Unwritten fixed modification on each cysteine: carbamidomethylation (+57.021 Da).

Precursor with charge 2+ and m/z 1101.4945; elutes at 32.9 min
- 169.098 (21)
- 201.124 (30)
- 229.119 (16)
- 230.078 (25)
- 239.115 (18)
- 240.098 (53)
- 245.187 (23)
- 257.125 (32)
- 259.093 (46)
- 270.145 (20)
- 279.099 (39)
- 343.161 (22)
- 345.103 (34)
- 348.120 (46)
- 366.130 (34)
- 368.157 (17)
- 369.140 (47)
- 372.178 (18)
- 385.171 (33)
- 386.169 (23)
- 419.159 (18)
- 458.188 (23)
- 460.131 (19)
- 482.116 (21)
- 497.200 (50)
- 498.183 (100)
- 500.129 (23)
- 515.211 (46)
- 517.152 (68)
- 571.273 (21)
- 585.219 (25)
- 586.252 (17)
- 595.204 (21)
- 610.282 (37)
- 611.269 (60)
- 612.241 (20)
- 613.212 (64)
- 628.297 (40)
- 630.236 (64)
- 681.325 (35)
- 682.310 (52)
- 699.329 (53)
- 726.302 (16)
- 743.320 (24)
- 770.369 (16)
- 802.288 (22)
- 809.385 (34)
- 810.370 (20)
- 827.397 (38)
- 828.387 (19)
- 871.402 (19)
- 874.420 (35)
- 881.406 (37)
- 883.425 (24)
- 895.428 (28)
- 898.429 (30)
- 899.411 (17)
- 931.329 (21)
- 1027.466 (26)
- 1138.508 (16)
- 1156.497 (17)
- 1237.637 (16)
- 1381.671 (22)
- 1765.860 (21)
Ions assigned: y2 +LL (245.187), y8 (874.420), b2 +QQ (257.125), b3 +E (386.169), b4 +E (515.211), b5 +L (628.297), b6 +A (699.329), b7 +Q (827.397), b8 +A (898.429), b9 +E (1027.466), b10 +E (1156.497), y5-H2O (571.273), y7-H2O (743.320), b2-H2O (239.115), b2-NH3 (240.098), b3-H2O (368.157), b3-NH3 (369.140), b4-H2O (497.200), b4-NH3 (498.183), b5-H2O (610.282), b5-NH3 (611.269), b6-H2O (681.325), b6-NH3 (682.310), b7-H2O (809.385), b7-NH3 (810.370), b8-NH3 (881.406), b10-H2O (1138.508), int(DL-CO) (201.124), int(DL) (229.119), int(DN) (230.078), int(EE) (259.093), int(NDL) (343.161), int(DDN) (345.103), int(EEL) (372.178), int(QAEE) (458.188), int(DDND) (460.131)
Assignment: QQEELAQAEEGDLGDDNDLL
Chance of being right: 99%
PTMs: none | Elemental formula: C89H140N24O41 | Theoretical neutral mass: 2200.9608 Da | Precursor error: +6.2 ppm | Share of listed intensity explained: 61% | Backbone bonds with an ion: 11 of 19 | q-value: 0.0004

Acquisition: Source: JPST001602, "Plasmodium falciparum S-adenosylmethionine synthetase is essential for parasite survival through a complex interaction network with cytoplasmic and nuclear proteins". Digested with trypsin. Fragmented by HCD.